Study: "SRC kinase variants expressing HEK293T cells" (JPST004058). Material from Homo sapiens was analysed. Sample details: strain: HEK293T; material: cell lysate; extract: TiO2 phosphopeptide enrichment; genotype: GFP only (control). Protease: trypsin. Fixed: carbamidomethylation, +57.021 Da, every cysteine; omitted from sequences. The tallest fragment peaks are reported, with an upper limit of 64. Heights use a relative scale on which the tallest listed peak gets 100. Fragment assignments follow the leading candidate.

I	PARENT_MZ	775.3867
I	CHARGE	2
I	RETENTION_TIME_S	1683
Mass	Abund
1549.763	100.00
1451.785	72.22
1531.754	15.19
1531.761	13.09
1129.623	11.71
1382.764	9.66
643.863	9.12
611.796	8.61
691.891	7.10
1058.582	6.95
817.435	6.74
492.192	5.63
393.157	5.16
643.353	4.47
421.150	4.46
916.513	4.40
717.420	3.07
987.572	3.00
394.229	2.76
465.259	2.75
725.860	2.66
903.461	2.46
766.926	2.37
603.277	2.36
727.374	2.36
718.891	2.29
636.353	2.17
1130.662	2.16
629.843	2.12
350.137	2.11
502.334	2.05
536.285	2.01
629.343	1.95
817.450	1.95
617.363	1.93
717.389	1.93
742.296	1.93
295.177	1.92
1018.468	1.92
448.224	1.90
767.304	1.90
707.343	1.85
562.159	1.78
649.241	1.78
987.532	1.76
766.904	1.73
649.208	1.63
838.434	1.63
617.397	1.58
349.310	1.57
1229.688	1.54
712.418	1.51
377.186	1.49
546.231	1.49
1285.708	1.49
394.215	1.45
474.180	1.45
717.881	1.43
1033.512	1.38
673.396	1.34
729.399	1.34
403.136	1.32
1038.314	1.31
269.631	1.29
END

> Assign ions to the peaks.
394.215: b5-H3PO4
403.136: b4-H2O
421.150: b4
474.180: b5-H2O
492.192: b5
502.334: y5
536.285: b7-H3PO4
617.363: y6
643.353: y14++
691.891: y15++
817.435: y8
916.513: y9
987.532: y10
1058.582: y11
1129.623: y12
1285.708: y14
1382.764: y15
1549.763: precursor

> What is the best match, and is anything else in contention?
S(ph)PGVAAAVAEDGGLKK
Confidence: 0.99
Other possibilities: none close

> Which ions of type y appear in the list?
y5, y6, y8, y9, y10, y11, y12, y14 and y15.